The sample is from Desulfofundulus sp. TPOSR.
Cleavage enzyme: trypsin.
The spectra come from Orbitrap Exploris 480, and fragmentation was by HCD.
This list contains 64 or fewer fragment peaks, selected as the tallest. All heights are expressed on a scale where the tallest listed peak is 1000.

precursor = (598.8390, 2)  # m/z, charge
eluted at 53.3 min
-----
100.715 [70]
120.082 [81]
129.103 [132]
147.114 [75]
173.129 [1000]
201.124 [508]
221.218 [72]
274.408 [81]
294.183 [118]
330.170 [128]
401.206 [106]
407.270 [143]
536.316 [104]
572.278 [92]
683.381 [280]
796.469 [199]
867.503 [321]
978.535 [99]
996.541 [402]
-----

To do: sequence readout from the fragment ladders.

The uncharged mass of the precursor at m/z 598.8390 (2+) is 1195.663 Da.

Reading from the C-terminal end, the y series starts at water plus a proton (19.018):
y1 147.114: +128.096 = K
y2 294.183: +147.069 = F
y3 407.270: +113.087 = L/I
y4 536.316: +129.046 = E
y5 683.381: +147.065 = F
y6 796.469: +113.088 = L/I
y7 867.503: +71.034 = A
y8 996.541: +129.038 = E
Between the last y ion and the whole peptide (MH+): 200.13 = possibly L/I + S, or T + V (order not shown)

b-ion ladder, read starting at the N-terminus, from a single proton (1.007):
b2 201.124: +200.117 = possibly L/I + S, or T + V (order not shown)
b3 330.170: +129.046 = E
b4 401.206: +71.036 = A

From these steps alone: [200.117]EALFELFK. Read L as L or I.

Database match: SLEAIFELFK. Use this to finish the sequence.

- SL: calculated 200.116, observed 200.117
Whole peptide: calculated 1195.649 Da, measured 1195.663.

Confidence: 0.90
Peak identities: F immonium 120.082 | y1-H2O+ 129.103 | y1+ 147.114 | a2+ 173.129 | b2+ 201.124 | y2+ 294.183 | b3+ 330.170 | b4+ 401.206 | y3+ 407.270 | y4+ 536.316 | y5+ 683.381 | y6+ 796.469 | y7+ 867.503 | y8-H2O+ 978.535 | y8+ 996.541